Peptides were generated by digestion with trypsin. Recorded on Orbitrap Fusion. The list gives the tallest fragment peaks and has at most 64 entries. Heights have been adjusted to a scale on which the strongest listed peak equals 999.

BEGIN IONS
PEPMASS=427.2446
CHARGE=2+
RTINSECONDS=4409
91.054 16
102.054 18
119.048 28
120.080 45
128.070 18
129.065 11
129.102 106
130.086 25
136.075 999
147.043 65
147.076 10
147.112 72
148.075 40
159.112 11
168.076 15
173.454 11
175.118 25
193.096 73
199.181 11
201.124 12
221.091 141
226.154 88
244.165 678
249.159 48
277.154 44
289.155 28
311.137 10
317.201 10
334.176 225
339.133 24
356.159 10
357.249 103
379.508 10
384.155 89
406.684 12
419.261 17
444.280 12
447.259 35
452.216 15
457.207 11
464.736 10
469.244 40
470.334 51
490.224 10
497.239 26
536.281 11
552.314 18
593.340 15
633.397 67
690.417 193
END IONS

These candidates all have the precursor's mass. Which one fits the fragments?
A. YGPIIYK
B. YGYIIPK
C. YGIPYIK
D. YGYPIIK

YGYIIPK, labeled B. b and y ions matched in the spectrum: 5 for A, 10 for B, 6 for C and 7 for D.

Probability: 0.99
Fragment ions: 129.10 -> y1-H2O | 130.09 -> y1-NH3 | 136.08 -> imm Y | 147.11 -> y1 | 193.10 -> a2 | 221.09 -> b2 | 226.15 -> y2-H2O | 244.17 -> y2 | 249.16 -> internal YI-CO | 277.15 -> internal YI | 317.20 -> y5(2+) | 334.18 -> internal GYI | 356.16 -> a3 | 357.25 -> y3 | 384.16 -> b3 | 447.26 -> internal GYII | 469.24 -> a4 | 470.33 -> y4 | 497.24 -> b4 | 633.40 -> y5 | 690.42 -> y6